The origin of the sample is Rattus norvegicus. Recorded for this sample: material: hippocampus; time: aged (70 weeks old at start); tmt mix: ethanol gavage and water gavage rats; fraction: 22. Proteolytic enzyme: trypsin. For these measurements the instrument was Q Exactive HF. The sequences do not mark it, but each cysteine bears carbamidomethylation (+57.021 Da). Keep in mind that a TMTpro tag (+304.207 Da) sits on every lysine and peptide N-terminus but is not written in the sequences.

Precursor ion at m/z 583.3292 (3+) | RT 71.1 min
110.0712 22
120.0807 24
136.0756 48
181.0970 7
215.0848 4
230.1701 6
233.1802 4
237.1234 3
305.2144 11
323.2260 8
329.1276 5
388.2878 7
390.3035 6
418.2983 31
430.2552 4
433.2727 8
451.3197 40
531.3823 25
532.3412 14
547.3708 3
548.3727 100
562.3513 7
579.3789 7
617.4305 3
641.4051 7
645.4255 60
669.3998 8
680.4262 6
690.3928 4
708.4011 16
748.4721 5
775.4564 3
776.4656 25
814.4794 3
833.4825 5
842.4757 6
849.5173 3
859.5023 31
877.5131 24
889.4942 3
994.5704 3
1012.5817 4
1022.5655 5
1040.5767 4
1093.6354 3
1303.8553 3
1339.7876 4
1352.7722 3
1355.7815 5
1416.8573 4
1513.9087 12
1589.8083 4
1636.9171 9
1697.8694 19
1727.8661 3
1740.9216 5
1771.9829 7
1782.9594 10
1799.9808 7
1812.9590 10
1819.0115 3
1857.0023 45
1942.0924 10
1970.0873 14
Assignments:
451.3197 y1
548.3727 y2
708.4011 y3
418.2983 b1
531.3823 b2
645.4255 b3
776.4656 b4
877.5131 b5
1040.5767 b6
690.3928 y3-H2O
859.5023 b5-H2O
1022.5655 b6-H2O
390.3035 a1
617.4305 a3
748.4721 a4
849.5173 a5
1012.5817 a6
136.0756 Imm-Y
305.2144 intact tag
Best match: LINMTYCPK
Probability correct: 0.99
Modified residues: only the fixed ones | Molecular formula: C66[13C]14H132N14[15N]4O20S2 | Monoisotopic mass: 1746.9658 Da | Mass error: -0.0 ppm | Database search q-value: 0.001 | Protein's organism: Rattus norvegicus | Precursor neutral mass: 1746.966 Da | Order not shown by the fragments: none